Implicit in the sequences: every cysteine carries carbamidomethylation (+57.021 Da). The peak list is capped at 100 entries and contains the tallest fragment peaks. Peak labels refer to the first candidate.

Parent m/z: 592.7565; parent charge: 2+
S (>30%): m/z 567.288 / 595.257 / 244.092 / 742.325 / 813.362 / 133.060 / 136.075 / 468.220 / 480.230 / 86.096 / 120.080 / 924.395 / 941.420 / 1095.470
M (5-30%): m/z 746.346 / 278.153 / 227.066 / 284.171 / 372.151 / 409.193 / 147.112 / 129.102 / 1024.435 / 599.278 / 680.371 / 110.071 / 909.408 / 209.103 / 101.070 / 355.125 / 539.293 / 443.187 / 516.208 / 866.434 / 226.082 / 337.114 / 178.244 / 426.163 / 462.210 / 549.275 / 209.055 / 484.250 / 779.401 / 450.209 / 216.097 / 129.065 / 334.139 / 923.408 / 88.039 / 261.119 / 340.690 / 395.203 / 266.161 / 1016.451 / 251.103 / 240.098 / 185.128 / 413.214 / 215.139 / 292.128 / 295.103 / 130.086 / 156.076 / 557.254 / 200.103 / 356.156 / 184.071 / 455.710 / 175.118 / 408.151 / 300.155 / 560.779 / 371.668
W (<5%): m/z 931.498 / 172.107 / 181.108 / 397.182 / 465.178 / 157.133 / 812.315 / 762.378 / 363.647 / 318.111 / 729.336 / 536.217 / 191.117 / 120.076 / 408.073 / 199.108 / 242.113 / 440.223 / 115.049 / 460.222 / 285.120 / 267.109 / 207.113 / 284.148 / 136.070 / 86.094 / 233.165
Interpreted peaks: a1 88.04, immonium Q 101.07, immonium F 120.08, y1-H2O 129.10, y1-NH3 130.09, y1 147.11, int QA-CO 172.11, int QA 200.10, a2 216.10, b2-H2O 226.08, b2-NH3 227.07, b2 244.09, y2 278.15, int DAM 318.11, int AFD 334.14, b3-NH3 355.13, y6²⁺ 371.67, b3 372.15, y3 409.19, b4-NH3 426.16, b4 443.19, y8-H2O²⁺ 462.21, int FDAM 465.18, y4 480.23, y5 595.26, y6 742.33, y7 813.36, y8-H2O 923.41, y8-NH3 924.40, y8 941.42
Candidate peptides:
1) DQQAFDAMMK (0.99)
Mass error: -1.5 ppm
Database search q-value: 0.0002
Neutral mass: 1183.498 Da
Order taken from the database: D1-Q2
Probably mixed in: HASTAVIADYFDAEHK/3 at m/z 592.28, with b2 209.10, y2 284.17, b4 397.18, y3 413.21, b5 468.22, y4 484.25, b6 567.29, y5 599.28, b7 680.37, y6 746.35, b9 866.43, y7 909.41, y8 1024.44, y9 1095.47

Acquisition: The sample derives from Prevotella intermedia ATCC 25611 = DSM 20706. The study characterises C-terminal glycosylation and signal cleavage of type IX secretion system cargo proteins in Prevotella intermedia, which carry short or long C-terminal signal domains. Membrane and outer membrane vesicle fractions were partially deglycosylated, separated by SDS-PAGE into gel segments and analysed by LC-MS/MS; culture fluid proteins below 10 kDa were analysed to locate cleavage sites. Recorded for this sample: strain: ATCC 25611; medium: brain-heart infusion and tryptic soy broth with hemin, vitamin K and cysteine; time: 24 h growth. Cleaved with trypsin. Data were collected with HCD fragmentation on Orbitrap Fusion Lumos.